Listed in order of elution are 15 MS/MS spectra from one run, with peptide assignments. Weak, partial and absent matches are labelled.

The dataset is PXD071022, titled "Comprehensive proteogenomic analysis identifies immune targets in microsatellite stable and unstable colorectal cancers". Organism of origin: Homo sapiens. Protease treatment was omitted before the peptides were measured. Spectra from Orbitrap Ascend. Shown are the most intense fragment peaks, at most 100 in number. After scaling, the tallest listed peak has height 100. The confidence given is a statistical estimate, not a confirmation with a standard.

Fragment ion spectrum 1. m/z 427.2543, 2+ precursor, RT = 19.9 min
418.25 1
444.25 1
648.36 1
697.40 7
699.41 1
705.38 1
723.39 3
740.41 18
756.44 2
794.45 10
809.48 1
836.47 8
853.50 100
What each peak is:
444.25,y5
697.40,y7
648.36,b6-NH3
705.38,b7-NH3
418.25,precursor-H2O++
853.50,precursor
Sequences that fit: {"RPRPGTGL": "90%"}
Calculated monoisotopic mass: 852.4930 Da
Precursor neutral mass: 852.494 Da

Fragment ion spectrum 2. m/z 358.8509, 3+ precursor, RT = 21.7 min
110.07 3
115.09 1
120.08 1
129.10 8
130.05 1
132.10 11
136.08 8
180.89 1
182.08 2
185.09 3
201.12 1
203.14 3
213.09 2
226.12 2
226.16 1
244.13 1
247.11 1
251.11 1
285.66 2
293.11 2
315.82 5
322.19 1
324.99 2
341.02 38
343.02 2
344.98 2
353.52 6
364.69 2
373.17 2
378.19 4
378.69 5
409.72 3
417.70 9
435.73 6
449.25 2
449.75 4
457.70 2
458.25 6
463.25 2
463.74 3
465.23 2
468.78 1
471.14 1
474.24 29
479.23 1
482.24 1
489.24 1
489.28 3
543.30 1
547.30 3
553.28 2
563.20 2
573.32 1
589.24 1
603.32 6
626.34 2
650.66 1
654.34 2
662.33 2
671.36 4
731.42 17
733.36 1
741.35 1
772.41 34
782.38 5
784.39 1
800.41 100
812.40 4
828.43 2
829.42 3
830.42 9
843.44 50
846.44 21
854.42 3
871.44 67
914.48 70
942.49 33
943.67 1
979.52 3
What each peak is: -
Sequences that fit: no reliable match
Precursor neutral mass: 1073.531 Da

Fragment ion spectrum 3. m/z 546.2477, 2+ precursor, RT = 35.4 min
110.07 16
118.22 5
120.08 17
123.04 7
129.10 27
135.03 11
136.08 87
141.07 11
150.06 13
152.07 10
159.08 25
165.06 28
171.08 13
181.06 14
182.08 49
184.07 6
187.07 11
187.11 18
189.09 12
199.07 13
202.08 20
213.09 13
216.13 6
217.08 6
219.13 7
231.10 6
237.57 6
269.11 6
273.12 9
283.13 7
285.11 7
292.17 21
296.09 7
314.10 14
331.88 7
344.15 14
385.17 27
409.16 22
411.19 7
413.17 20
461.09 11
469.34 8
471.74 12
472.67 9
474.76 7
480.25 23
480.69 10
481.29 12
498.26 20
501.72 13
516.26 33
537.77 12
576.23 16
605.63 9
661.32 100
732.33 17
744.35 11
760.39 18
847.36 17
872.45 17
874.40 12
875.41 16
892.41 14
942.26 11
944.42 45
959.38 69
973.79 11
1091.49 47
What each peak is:
182.08,y1
283.13,y2
498.26,y4
661.32,y5
760.39,y6
875.41,y7
217.08,b2
480.25,y4-H2O
199.07,b2-H2O
314.10,b3-H2O
413.17,b4-H2O
576.23,b5-H2O
892.41,b8-H2O
189.09,a2
1091.49,precursor
136.08,imm Y
Sequences that fit: {"ESDVYKSTY": "99%"}
Calculated monoisotopic mass: 1090.4819 Da
Precursor neutral mass: 1090.481 Da

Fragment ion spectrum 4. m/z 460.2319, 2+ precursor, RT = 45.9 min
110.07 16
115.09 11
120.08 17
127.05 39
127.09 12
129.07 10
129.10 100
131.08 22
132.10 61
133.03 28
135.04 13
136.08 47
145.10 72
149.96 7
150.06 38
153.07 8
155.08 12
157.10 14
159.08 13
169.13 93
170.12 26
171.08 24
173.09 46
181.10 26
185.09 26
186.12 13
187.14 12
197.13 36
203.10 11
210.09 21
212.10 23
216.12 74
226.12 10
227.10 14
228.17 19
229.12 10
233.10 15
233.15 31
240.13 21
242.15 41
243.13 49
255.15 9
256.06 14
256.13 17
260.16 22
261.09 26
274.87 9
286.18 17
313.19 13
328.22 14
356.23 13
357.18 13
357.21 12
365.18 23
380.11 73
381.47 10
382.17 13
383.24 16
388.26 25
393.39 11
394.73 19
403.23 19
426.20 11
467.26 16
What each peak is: -
Sequences that fit: none found
Precursor neutral mass: 918.449 Da

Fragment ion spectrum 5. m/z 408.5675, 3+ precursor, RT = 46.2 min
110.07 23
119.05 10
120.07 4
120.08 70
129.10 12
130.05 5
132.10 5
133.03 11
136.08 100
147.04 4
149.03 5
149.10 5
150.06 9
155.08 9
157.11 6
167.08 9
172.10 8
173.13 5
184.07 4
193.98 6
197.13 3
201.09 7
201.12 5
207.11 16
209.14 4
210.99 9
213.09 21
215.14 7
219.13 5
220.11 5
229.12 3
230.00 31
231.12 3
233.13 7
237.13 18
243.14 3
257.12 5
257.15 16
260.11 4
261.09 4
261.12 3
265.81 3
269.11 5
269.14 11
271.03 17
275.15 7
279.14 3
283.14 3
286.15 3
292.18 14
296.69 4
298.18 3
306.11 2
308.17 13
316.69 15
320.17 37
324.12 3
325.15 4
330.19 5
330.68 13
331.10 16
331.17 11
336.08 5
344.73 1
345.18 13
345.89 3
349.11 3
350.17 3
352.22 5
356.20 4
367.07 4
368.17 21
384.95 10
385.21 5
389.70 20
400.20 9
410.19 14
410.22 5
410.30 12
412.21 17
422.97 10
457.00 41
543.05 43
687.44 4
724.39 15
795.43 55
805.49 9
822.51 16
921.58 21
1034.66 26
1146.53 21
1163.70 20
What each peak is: -
Sequences that fit: none found
Precursor neutral mass: 1222.681 Da

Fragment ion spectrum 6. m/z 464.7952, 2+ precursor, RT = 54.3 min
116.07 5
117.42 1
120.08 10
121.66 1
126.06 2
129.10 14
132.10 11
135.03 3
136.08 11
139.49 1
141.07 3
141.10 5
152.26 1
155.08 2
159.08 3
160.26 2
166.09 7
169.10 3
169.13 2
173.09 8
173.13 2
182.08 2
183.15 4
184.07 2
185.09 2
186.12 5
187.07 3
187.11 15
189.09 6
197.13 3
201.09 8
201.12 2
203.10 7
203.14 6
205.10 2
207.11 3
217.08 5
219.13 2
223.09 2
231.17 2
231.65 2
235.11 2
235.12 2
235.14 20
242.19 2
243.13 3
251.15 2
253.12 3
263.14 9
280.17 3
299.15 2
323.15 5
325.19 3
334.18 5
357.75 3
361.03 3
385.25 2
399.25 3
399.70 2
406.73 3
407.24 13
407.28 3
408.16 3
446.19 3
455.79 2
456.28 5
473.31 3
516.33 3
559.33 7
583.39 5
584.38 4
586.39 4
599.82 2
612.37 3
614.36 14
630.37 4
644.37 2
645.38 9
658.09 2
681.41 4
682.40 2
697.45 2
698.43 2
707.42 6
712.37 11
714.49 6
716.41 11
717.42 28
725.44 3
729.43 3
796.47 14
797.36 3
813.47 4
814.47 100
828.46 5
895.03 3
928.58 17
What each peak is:
132.10,y1
231.17,y2
473.31,y4
586.39,y5
714.49,y6
357.75,y6++
407.28,y7++
456.28,b4
584.38,b5
698.43,b6
399.25,b7++
325.19,b3-H2O
187.11,a2
455.79,precursor-H2O++
928.58,precursor
Sequences that fit: {"DVKIKNVI": "90%"}
Calculated monoisotopic mass: 927.5753 Da
Precursor neutral mass: 927.576 Da

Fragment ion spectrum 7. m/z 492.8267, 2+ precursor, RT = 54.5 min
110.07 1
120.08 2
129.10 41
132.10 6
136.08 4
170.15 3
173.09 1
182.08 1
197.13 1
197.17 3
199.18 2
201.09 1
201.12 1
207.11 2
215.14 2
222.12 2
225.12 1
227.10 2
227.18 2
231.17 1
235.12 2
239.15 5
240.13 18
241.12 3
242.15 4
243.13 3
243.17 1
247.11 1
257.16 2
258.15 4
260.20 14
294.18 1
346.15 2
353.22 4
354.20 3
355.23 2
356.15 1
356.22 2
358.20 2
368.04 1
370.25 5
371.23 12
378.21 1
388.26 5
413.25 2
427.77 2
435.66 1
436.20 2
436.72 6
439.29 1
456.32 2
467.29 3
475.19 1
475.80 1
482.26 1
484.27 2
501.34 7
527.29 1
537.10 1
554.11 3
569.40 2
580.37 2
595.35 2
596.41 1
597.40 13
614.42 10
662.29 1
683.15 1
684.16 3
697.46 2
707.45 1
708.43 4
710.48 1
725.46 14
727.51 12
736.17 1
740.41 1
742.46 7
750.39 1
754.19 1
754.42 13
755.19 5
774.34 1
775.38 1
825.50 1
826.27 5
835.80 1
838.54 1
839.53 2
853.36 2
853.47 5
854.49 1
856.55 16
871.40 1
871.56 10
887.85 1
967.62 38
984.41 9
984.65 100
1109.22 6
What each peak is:
132.10,y1
260.20,y2
388.26,y3
501.34,y4
614.42,y5
727.51,y6
856.55,y7
258.15,b2
371.23,b3
597.40,b5
725.46,b6
243.17,y2-NH3
370.25,y3-H2O
710.48,y6-NH3
838.54,y7-H2O
839.53,y7-NH3
240.13,b2-H2O
241.12,b2-NH3
353.22,b3-H2O
354.20,b3-NH3
467.29,b4-NH3
580.37,b5-NH3
707.45,b6-H2O
708.43,b6-NH3
569.40,a5
697.46,a6
984.65,precursor
355.23,int. LLQ
356.22,int. ELL
Sequences that fit: {"KELLLQKL": "90%"}
Calculated monoisotopic mass: 983.6379 Da
Precursor neutral mass: 983.639 Da

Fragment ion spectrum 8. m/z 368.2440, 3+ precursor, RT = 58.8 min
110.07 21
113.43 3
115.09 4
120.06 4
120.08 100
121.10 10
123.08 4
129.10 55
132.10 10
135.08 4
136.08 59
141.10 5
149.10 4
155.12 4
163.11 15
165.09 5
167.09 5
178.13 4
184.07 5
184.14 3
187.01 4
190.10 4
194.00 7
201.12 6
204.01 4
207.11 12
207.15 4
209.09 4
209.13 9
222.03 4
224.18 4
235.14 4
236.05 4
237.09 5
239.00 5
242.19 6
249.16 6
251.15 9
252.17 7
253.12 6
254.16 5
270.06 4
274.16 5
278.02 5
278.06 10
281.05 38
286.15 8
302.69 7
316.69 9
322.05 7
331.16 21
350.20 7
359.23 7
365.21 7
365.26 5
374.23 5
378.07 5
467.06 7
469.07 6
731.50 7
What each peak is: -
Sequences that fit: no confident match
Precursor neutral mass: 1101.710 Da

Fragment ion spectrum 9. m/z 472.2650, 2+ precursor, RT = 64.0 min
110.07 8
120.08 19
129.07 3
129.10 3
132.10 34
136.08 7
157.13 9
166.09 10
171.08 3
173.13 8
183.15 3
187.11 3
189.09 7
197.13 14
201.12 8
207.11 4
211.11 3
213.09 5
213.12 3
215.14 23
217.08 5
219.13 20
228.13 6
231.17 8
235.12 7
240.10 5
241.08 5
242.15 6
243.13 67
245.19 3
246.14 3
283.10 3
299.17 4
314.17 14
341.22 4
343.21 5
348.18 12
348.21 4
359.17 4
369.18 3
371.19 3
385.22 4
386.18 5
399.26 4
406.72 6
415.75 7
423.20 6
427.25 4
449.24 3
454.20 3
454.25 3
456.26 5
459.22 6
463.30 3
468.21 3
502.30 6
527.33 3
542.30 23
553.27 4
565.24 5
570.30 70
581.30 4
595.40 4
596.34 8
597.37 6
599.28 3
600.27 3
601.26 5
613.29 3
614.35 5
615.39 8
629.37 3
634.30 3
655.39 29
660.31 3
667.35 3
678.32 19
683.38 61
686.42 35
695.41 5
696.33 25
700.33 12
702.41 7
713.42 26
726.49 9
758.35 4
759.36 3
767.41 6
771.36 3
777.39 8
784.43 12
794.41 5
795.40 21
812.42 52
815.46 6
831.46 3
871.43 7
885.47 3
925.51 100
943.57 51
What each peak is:
132.10,y1
231.17,y2
502.30,y4
615.39,y5
686.42,y6
815.46,y7
812.42,b7
406.72,b7++
597.37,y5-H2O
240.10,b2-H2O
241.08,b2-NH3
581.30,b5-NH3
696.33,b6-NH3
348.18,b6-H2O++
794.41,b7-H2O
795.40,b7-NH3
784.43,a7
314.17,int. EAL
385.22,int. LRD
456.26,int. ALRD
Sequences that fit: {"QEALRDVL": "98%"}
Calculated monoisotopic mass: 942.5134 Da
Precursor neutral mass: 942.515 Da

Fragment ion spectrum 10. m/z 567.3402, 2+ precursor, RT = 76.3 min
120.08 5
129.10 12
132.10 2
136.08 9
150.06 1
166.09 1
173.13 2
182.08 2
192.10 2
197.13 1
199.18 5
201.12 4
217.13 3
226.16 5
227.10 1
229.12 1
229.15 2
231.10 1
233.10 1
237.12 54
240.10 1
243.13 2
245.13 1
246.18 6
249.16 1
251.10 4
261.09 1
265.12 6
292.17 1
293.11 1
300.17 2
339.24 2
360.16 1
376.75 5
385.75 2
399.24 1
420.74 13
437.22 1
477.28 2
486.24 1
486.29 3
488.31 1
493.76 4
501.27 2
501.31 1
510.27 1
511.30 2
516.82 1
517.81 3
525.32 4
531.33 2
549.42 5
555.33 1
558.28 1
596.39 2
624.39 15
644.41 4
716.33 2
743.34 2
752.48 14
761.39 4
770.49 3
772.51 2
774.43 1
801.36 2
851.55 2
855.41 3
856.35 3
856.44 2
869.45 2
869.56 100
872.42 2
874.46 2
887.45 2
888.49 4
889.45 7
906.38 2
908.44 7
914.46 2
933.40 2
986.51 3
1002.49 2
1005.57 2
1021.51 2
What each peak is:
246.18,y2
531.33,y4
644.41,y5
772.51,y6
869.56,y7
516.82,y8++
265.12,b2
888.49,b7
229.15,y2-NH3
237.12,a2
226.16,int. PK
300.17,int. IW
339.24,int. PKI
399.24,int. IWV
525.32,int. PKIW
624.39,int. PKIWV
752.48,int. PKIWVK
136.08,imm Y
Sequences that fit: {"TYPKIWVKV": "95%"}
Calculated monoisotopic mass: 1132.6645 Da
Precursor neutral mass: 1132.666 Da

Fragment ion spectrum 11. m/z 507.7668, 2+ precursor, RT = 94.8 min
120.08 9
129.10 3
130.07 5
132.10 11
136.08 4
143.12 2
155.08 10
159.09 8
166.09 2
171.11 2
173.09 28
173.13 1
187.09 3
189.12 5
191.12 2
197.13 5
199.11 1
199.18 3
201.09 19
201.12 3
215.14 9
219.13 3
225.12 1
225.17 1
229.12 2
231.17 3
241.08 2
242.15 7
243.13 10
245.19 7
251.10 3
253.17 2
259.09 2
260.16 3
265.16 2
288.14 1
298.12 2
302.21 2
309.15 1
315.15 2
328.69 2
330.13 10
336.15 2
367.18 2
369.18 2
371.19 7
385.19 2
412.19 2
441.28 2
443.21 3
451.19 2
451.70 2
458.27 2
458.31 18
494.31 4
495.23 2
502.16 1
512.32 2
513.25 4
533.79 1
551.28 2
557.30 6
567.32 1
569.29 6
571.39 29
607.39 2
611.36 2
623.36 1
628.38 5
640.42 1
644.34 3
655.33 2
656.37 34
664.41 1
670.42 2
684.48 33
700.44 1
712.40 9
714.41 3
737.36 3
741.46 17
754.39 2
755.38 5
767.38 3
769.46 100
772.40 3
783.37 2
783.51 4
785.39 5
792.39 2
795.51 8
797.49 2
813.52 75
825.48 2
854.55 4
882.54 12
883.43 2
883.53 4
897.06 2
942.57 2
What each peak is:
132.10,y1
260.16,y2
644.34,y5
772.40,y6
243.13,b2
371.19,b3
569.29,b5
755.38,b6
883.43,b7
242.15,y2-H2O
754.39,y6-H2O
225.12,b2-H2O
551.28,b5-H2O
737.36,b6-H2O
215.14,a2
159.09,imm W
Sequences that fit: {"LEQPTWQL": "75%", "other": "25%"}
Precursor neutral mass: 1013.519 Da

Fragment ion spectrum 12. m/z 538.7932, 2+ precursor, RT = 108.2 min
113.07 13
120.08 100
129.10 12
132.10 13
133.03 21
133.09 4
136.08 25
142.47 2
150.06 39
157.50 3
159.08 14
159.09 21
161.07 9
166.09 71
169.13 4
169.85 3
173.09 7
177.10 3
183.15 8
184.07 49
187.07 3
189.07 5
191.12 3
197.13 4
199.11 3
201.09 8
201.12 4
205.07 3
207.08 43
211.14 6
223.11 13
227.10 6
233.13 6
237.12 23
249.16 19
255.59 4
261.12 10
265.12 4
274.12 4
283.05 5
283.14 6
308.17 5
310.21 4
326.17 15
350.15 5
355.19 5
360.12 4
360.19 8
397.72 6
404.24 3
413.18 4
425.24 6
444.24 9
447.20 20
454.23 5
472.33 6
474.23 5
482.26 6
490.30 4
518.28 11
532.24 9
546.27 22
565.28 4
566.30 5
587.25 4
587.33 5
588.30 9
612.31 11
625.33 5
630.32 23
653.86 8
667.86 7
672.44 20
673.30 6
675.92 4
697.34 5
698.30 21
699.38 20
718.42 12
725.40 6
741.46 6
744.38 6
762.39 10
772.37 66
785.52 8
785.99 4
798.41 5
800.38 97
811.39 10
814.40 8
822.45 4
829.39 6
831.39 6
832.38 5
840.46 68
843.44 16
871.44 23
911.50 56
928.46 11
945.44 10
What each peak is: -
Sequences that fit: unassigned
Precursor neutral mass: 1075.572 Da
Some peaks fit a peptide that may have been co-isolated: VPYWPEVGM/2 at m/z 539.26, with y1 150.06, b2 197.13, y2 207.08, b3 360.19, y5 532.24, b4 546.27, b6 772.37, b7 871.44, b8 928.46

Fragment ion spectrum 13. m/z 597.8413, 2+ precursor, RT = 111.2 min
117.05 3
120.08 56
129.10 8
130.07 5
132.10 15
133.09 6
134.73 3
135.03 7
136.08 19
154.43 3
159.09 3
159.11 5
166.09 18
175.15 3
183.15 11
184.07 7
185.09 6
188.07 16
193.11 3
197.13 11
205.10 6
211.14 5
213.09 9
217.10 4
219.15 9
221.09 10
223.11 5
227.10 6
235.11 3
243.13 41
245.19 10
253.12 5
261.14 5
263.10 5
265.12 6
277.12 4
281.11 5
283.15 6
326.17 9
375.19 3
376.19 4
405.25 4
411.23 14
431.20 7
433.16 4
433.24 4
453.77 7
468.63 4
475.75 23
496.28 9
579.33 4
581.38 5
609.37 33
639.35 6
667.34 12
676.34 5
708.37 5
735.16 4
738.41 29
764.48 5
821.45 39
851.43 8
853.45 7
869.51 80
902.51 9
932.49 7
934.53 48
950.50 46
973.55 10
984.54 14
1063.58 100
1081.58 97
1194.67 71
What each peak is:
132.10,y1
261.14,y2
869.51,y7
984.54,y8
1081.58,y9
211.14,b2
326.17,b3
579.33,b5
708.37,b6
821.45,b7
411.23,b7++
934.53,b8
1063.58,b9
243.13,y2-H2O
183.15,a2
1194.67,precursor
185.09,int. PD-CO
213.09,int. PD
496.28,int. PREL
609.37,int. PRELI
738.41,int. PRELIE
Sequences that fit: {"LPDPRELIEI": "99%"}
Calculated monoisotopic mass: 1193.6656 Da
Precursor neutral mass: 1193.668 Da

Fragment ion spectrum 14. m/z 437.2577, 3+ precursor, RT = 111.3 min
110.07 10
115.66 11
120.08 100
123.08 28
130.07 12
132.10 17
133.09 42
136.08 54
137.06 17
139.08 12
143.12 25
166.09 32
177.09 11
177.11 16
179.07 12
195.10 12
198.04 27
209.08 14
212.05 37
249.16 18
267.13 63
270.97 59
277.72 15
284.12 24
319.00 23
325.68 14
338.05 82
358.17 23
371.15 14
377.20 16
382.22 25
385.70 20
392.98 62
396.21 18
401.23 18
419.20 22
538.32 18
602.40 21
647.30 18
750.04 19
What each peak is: -
Sequences that fit: unassigned
Precursor neutral mass: 1308.751 Da

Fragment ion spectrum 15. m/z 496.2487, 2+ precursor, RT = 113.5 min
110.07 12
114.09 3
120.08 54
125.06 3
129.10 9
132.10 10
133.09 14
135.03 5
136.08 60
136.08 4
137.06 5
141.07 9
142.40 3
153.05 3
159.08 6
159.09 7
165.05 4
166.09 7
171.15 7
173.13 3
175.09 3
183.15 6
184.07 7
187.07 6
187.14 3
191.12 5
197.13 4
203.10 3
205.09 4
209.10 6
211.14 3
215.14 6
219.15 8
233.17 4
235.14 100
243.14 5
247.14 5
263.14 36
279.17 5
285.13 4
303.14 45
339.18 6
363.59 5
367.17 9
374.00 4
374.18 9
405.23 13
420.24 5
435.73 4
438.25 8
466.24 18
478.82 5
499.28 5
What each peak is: -
Sequences that fit: no reliable match
Precursor neutral mass: 990.483 Da